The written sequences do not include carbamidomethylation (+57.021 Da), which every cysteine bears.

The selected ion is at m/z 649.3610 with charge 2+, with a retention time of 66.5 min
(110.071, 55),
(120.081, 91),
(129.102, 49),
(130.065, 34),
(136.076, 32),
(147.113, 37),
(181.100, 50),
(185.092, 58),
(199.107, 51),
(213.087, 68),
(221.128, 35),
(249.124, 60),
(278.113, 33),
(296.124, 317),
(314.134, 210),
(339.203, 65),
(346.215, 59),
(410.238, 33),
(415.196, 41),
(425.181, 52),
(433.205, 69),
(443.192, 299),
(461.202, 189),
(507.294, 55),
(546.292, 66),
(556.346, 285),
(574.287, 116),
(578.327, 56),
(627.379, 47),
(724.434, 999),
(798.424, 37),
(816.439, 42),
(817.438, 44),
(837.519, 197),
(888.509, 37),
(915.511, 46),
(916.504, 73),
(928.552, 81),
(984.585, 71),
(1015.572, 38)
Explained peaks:
724.434,y7
296.124,b3-H2O
443.192,b4-H2O
556.346,y5
314.134,b3
837.519,y8
461.202,b4
574.287,b5
120.081,immonium F
984.585,y9
433.205,a4
213.087,b2
546.292,a5
339.203,internal PIQ
249.124,internal TF
185.092,a2
578.327,internal PAPIQA
507.294,internal PAPIQ
199.107,internal PT
129.102,y1-H2O
627.379,y6
147.113,y1
221.128,internal TF-CO
410.238,internal APIQ
Best candidate: DPTFIPAPIQAK
Estimated confidence: confident, 99%
Modifications: none
Bond coverage: 7 of 11

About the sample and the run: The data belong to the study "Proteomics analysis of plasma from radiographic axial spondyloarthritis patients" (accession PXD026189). Sample organism: Homo sapiens. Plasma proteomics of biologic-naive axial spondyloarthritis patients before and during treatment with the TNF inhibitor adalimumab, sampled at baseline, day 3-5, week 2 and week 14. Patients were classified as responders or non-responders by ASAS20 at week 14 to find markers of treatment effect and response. Sample conditions: material: depleted plasma; treatment: adalimumab; clinical group: axial spondyloarthritis, responder. The digestion used trypsin. The peptides were measured on Q Exactive HF.